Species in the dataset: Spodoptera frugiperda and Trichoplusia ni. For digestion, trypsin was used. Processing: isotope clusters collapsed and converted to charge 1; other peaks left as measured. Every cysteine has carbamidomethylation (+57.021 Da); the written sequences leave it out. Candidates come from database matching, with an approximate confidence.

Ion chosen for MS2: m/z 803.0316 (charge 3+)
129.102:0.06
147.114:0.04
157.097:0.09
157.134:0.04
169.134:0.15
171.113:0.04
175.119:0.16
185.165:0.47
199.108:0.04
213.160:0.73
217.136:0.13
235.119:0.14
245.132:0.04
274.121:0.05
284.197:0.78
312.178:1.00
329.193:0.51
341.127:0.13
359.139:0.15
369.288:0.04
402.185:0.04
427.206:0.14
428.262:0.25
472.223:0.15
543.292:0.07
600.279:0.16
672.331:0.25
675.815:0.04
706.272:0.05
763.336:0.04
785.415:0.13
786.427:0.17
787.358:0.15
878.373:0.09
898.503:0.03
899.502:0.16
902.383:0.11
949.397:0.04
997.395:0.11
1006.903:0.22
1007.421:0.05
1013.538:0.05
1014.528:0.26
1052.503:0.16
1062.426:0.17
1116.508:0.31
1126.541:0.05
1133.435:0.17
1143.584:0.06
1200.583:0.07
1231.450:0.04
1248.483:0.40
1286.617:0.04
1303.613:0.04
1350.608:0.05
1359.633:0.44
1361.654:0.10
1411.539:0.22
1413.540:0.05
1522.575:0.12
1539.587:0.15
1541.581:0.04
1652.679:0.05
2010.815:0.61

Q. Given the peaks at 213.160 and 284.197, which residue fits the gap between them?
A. The gap amounts to 71.037; the matching residue is alanine (A) at residue mass 71.037.

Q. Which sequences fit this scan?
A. {"IVALPTCLQYDACDSCLN(deam)HR": 0.99}

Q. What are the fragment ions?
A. internal-VA = 171.113, y1 = 175.119, a2 = 185.165, internal-PT = 199.108, b2 = 213.160, internal-CL = 274.121, b3 = 284.197, y2 = 312.178, internal-PTC-18 = 341.127, internal-PTC = 359.139, y3 = 427.206, internal-LPTC = 472.223, internal-PTCLQ = 600.279, y11^2+ = 706.272, y6 = 787.358, y7 = 902.383, y16-17^2+ = 997.395, y10-17 = 1231.450, y10 = 1248.483, y11 = 1411.539, y12-17 = 1522.575, y12 = 1539.587, y13 = 1652.679, y16 = 2010.815

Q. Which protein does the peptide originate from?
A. Plexin domain-containing protein 2 (LOC113503654, A0A7E5WMB2, Trichoplusia ni), residues 364 to 383.

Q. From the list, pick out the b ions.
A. b2 and b3.

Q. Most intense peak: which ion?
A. It is y2 at m/z 312.178: the last 2 residues (HR), charge 1+.

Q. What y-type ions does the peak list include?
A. y1, y2, y3, y6, y7, y10, y11, y12, y13 and y16.